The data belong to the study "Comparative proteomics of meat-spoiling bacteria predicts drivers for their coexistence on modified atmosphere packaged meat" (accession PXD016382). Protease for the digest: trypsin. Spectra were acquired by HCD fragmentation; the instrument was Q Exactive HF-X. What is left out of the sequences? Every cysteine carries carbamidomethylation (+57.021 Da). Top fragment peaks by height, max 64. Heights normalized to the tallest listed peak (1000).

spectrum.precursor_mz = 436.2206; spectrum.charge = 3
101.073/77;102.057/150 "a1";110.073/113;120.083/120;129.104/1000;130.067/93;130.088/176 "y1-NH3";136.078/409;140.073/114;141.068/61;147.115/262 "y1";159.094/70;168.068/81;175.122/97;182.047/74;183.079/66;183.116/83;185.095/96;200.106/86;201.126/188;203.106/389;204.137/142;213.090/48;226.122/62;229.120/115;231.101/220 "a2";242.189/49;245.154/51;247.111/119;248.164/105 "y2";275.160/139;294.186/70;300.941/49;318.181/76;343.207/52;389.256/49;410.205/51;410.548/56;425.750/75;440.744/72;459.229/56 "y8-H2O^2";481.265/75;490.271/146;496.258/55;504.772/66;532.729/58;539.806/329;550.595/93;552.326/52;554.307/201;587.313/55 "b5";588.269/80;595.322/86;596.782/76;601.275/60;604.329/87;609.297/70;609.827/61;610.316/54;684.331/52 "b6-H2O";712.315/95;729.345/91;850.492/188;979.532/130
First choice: EELKSDLEDTK (85%); else other (15%)
Modifications: none; Formula: C54H91N13O24; Precursor mass error: +7.6 ppm; Cleavages seen: 3 of 10; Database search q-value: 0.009; Observed mass: 1305.640 Da; Order not fixed by the main ion series: E1-S5, D6-D9